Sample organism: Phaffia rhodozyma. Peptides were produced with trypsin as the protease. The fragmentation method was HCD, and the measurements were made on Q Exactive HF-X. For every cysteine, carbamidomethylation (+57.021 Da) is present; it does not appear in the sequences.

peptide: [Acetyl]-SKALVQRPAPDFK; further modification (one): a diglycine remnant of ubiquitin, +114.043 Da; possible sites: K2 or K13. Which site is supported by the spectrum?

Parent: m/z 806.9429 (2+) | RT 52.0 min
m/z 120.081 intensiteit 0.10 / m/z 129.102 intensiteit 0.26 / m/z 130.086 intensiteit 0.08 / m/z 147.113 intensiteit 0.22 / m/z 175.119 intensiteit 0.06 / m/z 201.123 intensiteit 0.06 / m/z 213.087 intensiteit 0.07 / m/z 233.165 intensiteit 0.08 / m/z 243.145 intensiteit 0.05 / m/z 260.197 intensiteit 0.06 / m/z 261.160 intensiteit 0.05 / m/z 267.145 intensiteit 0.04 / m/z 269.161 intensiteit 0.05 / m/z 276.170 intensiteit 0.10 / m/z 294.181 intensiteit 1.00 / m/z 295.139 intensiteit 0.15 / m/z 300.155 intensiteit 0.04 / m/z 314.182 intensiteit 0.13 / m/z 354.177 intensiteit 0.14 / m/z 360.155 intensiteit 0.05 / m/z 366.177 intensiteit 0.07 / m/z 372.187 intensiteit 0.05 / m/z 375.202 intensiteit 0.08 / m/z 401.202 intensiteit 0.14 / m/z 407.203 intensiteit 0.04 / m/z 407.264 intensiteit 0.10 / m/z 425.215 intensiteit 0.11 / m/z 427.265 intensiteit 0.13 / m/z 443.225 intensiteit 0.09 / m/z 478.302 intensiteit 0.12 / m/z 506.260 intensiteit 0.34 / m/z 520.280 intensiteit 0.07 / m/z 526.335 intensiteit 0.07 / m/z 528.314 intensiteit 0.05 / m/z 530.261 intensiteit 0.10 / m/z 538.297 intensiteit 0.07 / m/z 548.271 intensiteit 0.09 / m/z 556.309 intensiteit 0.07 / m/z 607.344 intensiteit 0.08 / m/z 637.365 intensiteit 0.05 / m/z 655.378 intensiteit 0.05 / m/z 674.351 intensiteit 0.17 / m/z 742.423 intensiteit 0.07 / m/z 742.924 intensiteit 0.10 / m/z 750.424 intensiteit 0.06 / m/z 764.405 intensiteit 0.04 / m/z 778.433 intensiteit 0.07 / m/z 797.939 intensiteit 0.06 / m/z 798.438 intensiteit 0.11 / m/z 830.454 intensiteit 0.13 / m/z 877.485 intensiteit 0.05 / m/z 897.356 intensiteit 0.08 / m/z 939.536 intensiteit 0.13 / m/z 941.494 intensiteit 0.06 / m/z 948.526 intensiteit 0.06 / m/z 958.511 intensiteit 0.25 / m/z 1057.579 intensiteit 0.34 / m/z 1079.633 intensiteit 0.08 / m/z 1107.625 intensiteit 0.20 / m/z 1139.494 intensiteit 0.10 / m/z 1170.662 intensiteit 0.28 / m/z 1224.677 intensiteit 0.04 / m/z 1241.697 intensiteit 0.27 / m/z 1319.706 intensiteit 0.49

The observation of y2 at 294.181, y9 at 1057.579 and b11 at 1319.706 is consistent with K2 and inconsistent with K13. [Acetyl]-SK[GG]ALVQRPAPDFK, with K2 as the site.

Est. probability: 0.99
What each peak is: 120.08 [immonium F]; 129.10 [y1-H2O]; 130.09 [y1-NH3]; 147.11 [y1]; 213.09 [int(PD)]; 276.17 [y2-H2O]; 294.18 [y2]; 314.18 [int(K[GG]A)]; 354.18 [b2-H2O]; 360.16 [int(PDF)]; 372.19 [b2]; 425.22 [b3-H2O]; 427.27 [int(K[GG]AL)]; 443.23 [b3]; 506.26 [y4]; 526.34 [int(K[GG]ALV)]; 528.31 [a4]; 538.30 [b4-H2O]; 556.31 [b4]; 637.37 [b5-H2O]; 655.38 [b5]; 674.35 [y6]; 742.42 [y12++]; 742.92 [y12++ isotope]; 797.94 [p-H2O++]; 830.45 [y7]; 939.54 [b7]; 958.51 [y8]; 1057.58 [y9]; 1079.63 [a9]; 1107.63 [b9]; 1170.66 [y10]; 1224.68 [y11-NH3]; 1241.70 [y11]; 1319.71 [b11]